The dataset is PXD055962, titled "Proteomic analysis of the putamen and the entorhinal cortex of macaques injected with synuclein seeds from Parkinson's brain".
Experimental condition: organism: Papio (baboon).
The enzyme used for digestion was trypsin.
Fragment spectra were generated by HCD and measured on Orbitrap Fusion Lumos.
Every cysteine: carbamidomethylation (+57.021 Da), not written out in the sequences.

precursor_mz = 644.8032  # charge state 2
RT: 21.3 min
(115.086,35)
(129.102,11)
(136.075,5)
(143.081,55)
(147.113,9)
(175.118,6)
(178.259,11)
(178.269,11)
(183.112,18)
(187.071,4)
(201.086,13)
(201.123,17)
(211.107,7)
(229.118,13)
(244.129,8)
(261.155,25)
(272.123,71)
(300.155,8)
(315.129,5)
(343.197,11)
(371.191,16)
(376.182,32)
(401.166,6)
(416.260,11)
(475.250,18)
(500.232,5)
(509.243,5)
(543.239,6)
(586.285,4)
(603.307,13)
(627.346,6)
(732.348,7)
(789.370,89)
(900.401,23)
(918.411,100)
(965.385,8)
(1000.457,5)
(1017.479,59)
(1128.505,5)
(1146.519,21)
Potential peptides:
1. AAEVEGEQVDNK [0.99]
Chemical formula: C52H85N15O23
Theoretical neutral mass: 1287.5943 Da
Precursor mass error: -1.9 ppm
Protein match: Mitochondrial proton/calcium exchanger protein (LETM1, A0A096NFH9)
Protein positions: 452-463
Peak identities: y1 = 147.113; y2 = 261.155; y3 = 376.182; y4 = 475.250; y5 = 603.307; y6 = 732.348; y7 = 789.370; y8 = 918.411; y9 = 1017.479; y9²⁺ = 509.243; y10 = 1146.519; b2 = 143.081; b3 = 272.123; b4 = 371.191; b5 = 500.232; y1-H2O = 129.102; y5-NH3 = 586.285; y8-H2O = 900.401; y9-NH3 = 1000.457; y10-H2O = 1128.505; a2 = 115.086; a3 = 244.129; a4 = 343.197; int(EG) = 187.071; int(AE) = 201.086; int(EV-CO) = 201.123; int(EV-H2O) = 211.107; int(EV) = 229.118; int(AEV) = 300.155; int(GEQ) = 315.129